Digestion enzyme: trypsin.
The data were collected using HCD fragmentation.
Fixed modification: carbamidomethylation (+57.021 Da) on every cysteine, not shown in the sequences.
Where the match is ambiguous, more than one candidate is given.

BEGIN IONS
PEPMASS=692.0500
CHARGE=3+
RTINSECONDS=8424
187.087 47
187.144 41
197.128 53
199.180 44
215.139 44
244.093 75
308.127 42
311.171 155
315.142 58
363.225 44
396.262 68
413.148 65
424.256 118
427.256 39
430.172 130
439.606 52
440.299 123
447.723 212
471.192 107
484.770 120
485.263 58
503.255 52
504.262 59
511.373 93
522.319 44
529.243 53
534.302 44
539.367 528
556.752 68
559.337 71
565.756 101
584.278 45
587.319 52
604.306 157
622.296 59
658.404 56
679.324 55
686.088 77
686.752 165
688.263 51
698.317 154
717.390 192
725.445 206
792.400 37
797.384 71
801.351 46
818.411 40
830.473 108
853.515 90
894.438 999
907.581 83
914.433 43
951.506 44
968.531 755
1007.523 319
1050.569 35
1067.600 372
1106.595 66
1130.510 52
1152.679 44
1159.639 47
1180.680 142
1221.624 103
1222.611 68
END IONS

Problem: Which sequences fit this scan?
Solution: RLGIVWQDVLPVN[Deamidated]IYCK
Certainty: firm, 99%
Lower-ranked matches: nothing close

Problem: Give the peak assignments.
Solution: 197.128 internal PV, 244.093 internal QD, 363.225 b(6)^2, 427.256 b(7)^2, 430.172 internal WQD, 440.299 b(4), 447.723 y(7)^2, 484.770 b(8)^2, 504.262 y(8)^2, 511.373 a(5), 529.243 internal VWQD, 534.302 b(9)^2, 539.367 b(5), 698.317 y(5), 725.445 b(6), 797.384 y(6), 894.438 y(7), 951.506 b(8)-NH3, 968.531 b(8), 1007.523 y(8), 1050.569 b(9)-NH3, 1067.600 b(9), 1106.595 y(9), 1180.680 b(10), 1221.624 y(10)